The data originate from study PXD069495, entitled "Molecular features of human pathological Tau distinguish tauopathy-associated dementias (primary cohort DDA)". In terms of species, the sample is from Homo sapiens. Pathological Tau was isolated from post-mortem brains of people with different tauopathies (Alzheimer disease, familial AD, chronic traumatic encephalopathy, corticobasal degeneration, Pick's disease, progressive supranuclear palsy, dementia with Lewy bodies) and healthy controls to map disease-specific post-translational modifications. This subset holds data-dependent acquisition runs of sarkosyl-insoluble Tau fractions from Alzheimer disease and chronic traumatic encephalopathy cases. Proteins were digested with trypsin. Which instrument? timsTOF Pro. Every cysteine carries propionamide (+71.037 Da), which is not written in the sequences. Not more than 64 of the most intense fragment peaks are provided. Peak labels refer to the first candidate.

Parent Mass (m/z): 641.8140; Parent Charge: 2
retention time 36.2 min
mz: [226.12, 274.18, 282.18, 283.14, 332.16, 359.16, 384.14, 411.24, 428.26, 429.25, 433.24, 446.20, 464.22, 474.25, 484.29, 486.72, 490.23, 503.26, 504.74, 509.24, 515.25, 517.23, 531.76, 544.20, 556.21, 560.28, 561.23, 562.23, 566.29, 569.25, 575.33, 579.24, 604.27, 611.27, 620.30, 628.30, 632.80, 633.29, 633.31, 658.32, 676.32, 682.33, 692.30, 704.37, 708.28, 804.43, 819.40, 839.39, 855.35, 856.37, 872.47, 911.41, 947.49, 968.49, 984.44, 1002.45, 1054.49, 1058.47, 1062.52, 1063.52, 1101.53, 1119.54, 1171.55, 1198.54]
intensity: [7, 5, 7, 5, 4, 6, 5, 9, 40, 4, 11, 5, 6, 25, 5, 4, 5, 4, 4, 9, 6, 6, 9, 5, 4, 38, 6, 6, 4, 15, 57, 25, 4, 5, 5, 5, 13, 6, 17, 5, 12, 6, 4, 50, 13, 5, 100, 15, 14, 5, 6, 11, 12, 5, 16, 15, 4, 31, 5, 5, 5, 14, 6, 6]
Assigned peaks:
  819.40 y7
  575.33 y5
  704.37 y6
  428.26 y4
  560.28 y10^2
  579.24 b5
  474.25 y8^2
  855.35 b7
  1119.54 y10
  632.80 parent-H2O^2
  708.28 b6
  947.49 y8
  531.76 y9^2
  411.24 y4-NH3
  561.23 b5-H2O
  464.22 b4
  633.29 parent-NH3^2
  1062.52 y9
  1063.52 y9+i
  1101.53 y10-H2O
  446.20 b4-H2O
  274.18 y2
Possible sequences:
1. YGDKDEFPGVR	0.99
Modifications: none; Monoisotopic mass: 1281.5990 Da; Precursor mass error: +11.3 ppm; Intensity explained: 60%; Bonds covered: 8 of 10; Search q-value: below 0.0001; Protein: Aggrecan core protein (ACAN, P16112); Protein's organism: Homo sapiens; Observed mass: 1281.613 Da; Cleavage: one end was not made by the enzyme